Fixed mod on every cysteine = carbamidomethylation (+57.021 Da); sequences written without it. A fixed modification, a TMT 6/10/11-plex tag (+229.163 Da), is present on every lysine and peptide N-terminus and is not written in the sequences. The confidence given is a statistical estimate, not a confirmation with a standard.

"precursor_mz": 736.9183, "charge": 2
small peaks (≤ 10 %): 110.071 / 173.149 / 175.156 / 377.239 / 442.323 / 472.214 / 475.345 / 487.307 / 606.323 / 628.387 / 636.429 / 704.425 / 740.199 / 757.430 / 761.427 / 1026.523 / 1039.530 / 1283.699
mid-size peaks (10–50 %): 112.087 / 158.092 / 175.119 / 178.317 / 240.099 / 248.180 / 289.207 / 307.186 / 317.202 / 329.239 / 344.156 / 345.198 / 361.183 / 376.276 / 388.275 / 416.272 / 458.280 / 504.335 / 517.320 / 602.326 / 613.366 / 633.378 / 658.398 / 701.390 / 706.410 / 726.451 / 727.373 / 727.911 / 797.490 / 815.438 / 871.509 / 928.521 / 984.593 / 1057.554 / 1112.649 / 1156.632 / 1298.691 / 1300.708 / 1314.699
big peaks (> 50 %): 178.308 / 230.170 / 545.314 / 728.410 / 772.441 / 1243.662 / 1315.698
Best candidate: SVEINVLQGER - near certain, 99%
Calculated monoisotopic mass: 1471.8197 Da; Precursor mass error: +1.6 ppm; Cleavages seen: 9 of 10; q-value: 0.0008; Neutral mass: 1471.822 Da; Specificity: one end was not made by the enzyme; Residues whose order the peaks leave open: G9-E10
Fragment matches: y1 at 175.119 | y3 at 361.183 | y5 at 602.326 | y6 at 701.390 | y7 at 815.438 | y8 at 928.521 | y9 at 1057.554 | y10 at 1156.632 | b1 at 317.202 | b2 at 416.272 | b3 at 545.314 | b4 at 658.398 | b5 at 772.441 | b6 at 871.509 | b7 at 984.593 | b8 at 1112.649 | y1-NH3 at 158.092 | y3-NH3 at 344.156 | y4-NH3 at 472.214 | a1 at 289.207 | a2 at 388.275 | a3 at 517.320 | precursor-H2O 2+ at 727.911 | precursor-NH3 2+ at 728.410 | R-NH3 immonium at 112.087 | tag ion at 230.170

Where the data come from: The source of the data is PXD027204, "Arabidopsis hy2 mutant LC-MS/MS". Material from Arabidopsis thaliana was analysed. Sample details: strain: Col-4; material: seedlings; genotype: wild type; medium: half-strength Murashige and Skoog, 1% sucrose, agar; fraction: 5. The peptides come from proteins digested with trypsin. Run on Orbitrap Fusion Lumos, fragmented with HCD.